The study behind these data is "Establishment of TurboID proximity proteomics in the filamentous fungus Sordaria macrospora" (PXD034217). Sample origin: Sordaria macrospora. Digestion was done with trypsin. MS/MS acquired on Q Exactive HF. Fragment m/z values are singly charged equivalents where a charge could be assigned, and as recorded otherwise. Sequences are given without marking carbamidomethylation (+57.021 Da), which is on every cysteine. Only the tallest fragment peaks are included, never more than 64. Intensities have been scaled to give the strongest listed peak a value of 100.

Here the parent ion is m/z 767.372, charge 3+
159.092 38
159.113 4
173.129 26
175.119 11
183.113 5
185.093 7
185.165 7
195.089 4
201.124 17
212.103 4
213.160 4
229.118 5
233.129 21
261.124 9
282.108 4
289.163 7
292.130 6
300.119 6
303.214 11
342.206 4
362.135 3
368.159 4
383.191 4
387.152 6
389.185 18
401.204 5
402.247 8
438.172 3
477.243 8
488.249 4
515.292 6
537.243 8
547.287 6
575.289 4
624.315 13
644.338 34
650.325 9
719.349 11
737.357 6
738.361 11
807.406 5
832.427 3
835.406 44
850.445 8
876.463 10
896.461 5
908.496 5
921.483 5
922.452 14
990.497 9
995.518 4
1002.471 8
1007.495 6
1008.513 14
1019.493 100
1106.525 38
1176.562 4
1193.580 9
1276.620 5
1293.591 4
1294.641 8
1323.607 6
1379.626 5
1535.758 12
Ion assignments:
imm(W) 159.09
int. LS-28 173.13
y1 175.12
int. LS-18 183.11
int. SP 185.09
int. VL-28 185.17
b2 195.09
int. LS 201.12
int. PN 212.10
int. VL 213.16
y3 289.16
b5 438.17
y5 477.24
b6 537.24
y6 624.32
b7 650.33
b8-18 719.35
b8 737.36
y7 738.36
b9-18 832.43
y8 835.41
b9 850.45
b10 921.48
y9 922.45
b11-18 990.50
y10-17 1002.47
b11 1008.51
y10 1019.49
y11 1106.53
y13 1379.63
What it could be:
* GHS(fo)GAVLSLASWSPSPNFSTGGR - likely, 65%
* (fo)-GHSGAVLSLASWSPSPNFSTGGR - unlikely, 20%
* another sequence or form - unlikely, 15%
Same sequence; the site is what is uncertain.
From protein: PRO11 (pro11, A0A8S8ZGG8) | Species: Sordaria macrospora